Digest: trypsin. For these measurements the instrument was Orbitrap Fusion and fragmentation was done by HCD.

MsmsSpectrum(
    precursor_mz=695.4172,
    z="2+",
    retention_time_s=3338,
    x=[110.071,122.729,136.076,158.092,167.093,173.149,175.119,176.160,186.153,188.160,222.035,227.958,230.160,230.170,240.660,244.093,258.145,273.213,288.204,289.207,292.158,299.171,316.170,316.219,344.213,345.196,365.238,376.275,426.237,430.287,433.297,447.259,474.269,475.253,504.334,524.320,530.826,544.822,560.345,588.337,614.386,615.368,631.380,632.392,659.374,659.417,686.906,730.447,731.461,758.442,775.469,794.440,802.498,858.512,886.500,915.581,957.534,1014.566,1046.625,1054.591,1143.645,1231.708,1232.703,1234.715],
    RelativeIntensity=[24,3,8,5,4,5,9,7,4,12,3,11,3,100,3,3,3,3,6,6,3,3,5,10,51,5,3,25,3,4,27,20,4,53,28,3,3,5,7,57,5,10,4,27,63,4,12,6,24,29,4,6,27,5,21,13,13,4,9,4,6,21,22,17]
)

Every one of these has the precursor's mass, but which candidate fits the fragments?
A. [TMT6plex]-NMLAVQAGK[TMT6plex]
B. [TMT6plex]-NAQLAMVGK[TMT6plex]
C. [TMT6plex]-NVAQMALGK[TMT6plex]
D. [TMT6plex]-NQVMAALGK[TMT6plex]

(A)
Matched b and y ions per candidate: 16 for A, 6 for B, 6 for C and 6 for D.

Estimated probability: 99%
Peak identities:
intact tag	230.170
AVQ internal	299.171
MLA internal	316.170
a1	316.219
b1	344.213
y1	376.275
y2	433.297
a2	447.259
b2	475.253
y3	504.334
a3	560.345
b3	588.337
y4-NH3	615.368
a4	631.380
y4	632.392
b4	659.374
precursor-NH3 2+	686.906
a5	730.447
y5	731.461
b5	758.442
y6	802.498
b6	886.500
y7	915.581
b7	957.534
b8	1014.566
y8	1046.625